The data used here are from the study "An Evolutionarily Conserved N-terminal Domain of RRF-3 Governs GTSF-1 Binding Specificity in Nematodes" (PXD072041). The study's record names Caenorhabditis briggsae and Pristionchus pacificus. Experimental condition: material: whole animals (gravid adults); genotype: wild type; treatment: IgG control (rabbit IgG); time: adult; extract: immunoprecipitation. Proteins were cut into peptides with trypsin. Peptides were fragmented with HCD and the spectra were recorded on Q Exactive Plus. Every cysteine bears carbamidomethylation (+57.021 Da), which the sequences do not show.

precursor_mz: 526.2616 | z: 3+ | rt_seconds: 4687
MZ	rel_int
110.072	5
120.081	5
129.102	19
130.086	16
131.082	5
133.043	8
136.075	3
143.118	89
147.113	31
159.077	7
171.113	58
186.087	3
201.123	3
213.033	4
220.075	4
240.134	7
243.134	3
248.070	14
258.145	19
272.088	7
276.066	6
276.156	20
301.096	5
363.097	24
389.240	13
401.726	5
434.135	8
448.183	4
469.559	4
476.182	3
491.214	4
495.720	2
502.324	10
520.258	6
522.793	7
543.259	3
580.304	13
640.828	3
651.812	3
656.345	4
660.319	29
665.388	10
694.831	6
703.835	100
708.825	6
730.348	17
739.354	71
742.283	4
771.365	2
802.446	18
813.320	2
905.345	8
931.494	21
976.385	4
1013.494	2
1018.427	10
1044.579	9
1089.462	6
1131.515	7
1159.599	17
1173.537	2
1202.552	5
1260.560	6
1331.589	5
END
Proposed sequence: VASCDIEHYLLEK
Estimated probability: 99%
Elemental formula: C69H109N17O23S
Calculated mass: 1575.7603 Da
Explained intensity: 86%
Bond coverage: 12 of 12
Observed mass: 1575.763 Da
Peak identities: {"imm(H)": 110.072, "y1-H2O": 129.102, "y1-NH3": 130.086, "int. AS-CO": 131.082, "imm(C(cam))": 133.043, "imm(Y)": 136.075, "a2": 143.118, "y1": 147.113, "int. AS": 159.077, "b2": 171.113, "int. SC-CO": 220.075, "b3-H2O": 240.134, "int. IE": 243.134, "int. SC": 248.070, "b3": 258.145, "int. CD": 276.066, "y2": 276.156, "int. SCD": 363.097, "y3": 389.240, "y6^2": 401.726, "int. ASCD": 434.135, "y11^3": 469.559, "int. SCDI": 476.182, "y4": 502.324, "prec-H2O^3": 520.258, "y8^2": 522.793, "int. IEHY": 543.259, "y9^2": 580.304, "y10-NH3^2": 651.812, "y10^2": 660.319, "y5": 665.388, "y11-H2O^2": 694.831, "y11^2": 703.835, "y12-H2O^2": 730.348, "y12^2": 739.354, "y6": 802.446, "y7": 931.494, "y8": 1044.579, "y9": 1159.599}